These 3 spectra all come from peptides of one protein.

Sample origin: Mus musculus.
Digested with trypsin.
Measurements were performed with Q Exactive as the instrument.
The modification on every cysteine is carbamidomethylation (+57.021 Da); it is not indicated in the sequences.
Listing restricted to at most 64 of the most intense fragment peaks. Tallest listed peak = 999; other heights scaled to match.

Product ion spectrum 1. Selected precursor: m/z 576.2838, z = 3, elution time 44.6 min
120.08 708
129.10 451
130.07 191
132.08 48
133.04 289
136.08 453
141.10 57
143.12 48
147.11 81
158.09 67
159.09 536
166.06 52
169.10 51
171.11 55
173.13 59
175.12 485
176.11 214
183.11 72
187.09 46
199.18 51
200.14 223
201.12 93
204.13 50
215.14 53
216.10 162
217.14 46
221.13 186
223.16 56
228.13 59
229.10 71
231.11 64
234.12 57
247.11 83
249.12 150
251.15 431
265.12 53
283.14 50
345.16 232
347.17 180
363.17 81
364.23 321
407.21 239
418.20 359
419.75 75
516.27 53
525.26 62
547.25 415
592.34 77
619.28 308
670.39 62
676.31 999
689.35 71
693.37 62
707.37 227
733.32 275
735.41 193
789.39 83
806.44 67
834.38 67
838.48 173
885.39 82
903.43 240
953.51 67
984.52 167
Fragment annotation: 175.12 y1 +R | 347.17 y3 +GD | 418.20 y4 +A | 547.25 y5 +E | 733.32 y6 +W | 834.38 y7 +T | 251.15 b2 +LH | 364.23 b3 +L | 592.34 b5 +LD | 707.37 b6 +D | 806.44 b7 +V | 158.09 y1-NH3 | 265.12 y5-H2O 2+ | 223.16 a2 | 159.09 Imm-W
Ranked matches: {"LHLLDDVSTWEAGDR": "99%"}

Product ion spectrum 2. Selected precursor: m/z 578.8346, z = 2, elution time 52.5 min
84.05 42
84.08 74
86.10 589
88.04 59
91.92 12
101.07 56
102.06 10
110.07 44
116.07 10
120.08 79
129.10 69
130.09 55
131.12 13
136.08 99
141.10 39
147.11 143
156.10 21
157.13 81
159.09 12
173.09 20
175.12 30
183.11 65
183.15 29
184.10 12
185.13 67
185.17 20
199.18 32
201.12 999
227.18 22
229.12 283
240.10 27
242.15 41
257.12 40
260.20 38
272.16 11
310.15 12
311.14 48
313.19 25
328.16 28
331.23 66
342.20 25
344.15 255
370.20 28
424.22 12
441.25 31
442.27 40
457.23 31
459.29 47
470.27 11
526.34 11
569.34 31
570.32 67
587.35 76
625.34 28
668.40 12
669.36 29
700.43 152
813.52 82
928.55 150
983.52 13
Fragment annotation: 147.11 y1 +K | 260.20 y2 +L | 331.23 y3 +A | 459.29 y4 +Q | 587.35 y5 +Q | 700.43 y6 +L | 813.52 y7 +L | 928.55 y8 +D | 229.12 b2 +DL | 344.15 b3 +D | 457.23 b4 +L | 129.10 y1-H2O | 130.09 y1-NH3 | 442.27 y4-NH3 | 88.04 a1 | 201.12 a2 | 157.13 internal-AL-CO | 185.13 internal-AL | 199.18 internal-LL-CO | 227.18 internal-LL | 242.15 internal-LQ | 257.12 internal-QQ | 313.19 internal-QAL | 328.16 internal-QQA | 342.20 internal-LDL | 441.25 internal-LQQA | 470.27 internal-DLLQ | 84.05 Imm-Q-NH3 | 84.08 Imm-K-NH3 | 86.10 Imm-L/I | 101.07 Imm-Q
Ranked matches: {"DLDLLQQALK": "99%"}

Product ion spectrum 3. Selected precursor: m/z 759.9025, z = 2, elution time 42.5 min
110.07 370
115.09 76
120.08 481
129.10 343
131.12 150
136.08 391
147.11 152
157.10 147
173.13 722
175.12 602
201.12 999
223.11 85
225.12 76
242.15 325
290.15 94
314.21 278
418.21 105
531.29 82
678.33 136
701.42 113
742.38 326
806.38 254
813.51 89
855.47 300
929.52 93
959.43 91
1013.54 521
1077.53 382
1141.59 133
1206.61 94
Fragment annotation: 175.12 y1 +R | 290.15 y2 +D | 418.21 y3 +Q | 531.29 y4 +I | 678.33 y5 +M(+15.99) | 806.38 y6 +Q | 1077.53 y9 +GTI | 201.12 b2 +SL | 314.21 b3 +L | 742.38 y6-CH4SO | 855.47 y7-CH4SO | 1013.54 y9-CH4SO | 173.13 a2 | 242.15 internal-LQ
Ranked matches: {"SLLQGTIQM(+15.99)IQDR": "99%"}

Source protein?
Cell surface hyaluronidase (Cemip2, Q5FWI3).

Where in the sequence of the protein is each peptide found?
SLLQGTIQMIQDR (321-333), LHLLDDVSTWEAGDR (418-432), DLDLLQQALK (1372-1381).

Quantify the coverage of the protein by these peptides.
Together they cover 38 out of 1383 residues (3%).